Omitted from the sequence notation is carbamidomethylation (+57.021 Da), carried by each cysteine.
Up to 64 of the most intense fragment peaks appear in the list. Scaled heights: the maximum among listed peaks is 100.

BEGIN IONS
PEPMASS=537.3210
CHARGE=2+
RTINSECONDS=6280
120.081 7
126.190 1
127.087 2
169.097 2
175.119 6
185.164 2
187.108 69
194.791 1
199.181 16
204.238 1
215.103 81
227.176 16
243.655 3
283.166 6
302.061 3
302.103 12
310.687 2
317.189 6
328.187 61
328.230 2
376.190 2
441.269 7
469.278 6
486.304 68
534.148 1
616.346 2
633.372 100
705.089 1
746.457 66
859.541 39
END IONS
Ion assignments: 175.119 (y1 +R), 486.304 (y4 +PTL), 243.655 (y4^2+), 633.372 (y5 +F), 317.189 (y5^2+), 746.457 (y6 +L), 859.541 (y7 +L), 215.103 (b2 +DV), 328.187 (b3 +L), 441.269 (b4 +L), 469.278 (y4-NH3), 616.346 (y5-NH3), 187.108 (a2), 199.181 (internal LL-CO), 227.176 (internal LL), 120.081 (imm F)
Assignment: DVLLFPTLR (confidence 99%)
Modifications: none; Elemental formula: C51H84N12O13; Theoretical neutral mass: 1072.6281 Da; Bond coverage: 5 of 8; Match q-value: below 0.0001; Measured neutral mass: 1072.627 Da; Stretches of unproven order: D1-V2, P6-L8

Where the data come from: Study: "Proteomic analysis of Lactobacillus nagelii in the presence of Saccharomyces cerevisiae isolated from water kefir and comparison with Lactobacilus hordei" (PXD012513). Experimental condition: organism: Liquorilactobacillus hordei; strain: TMW 1.1822; material: whole culture cells; treatment: none (single culture); time: 10 hour; medium: water kefir medium. Digestion enzyme: trypsin. The mass spectrometer used was Q Exactive HF, with HCD as the fragmentation method.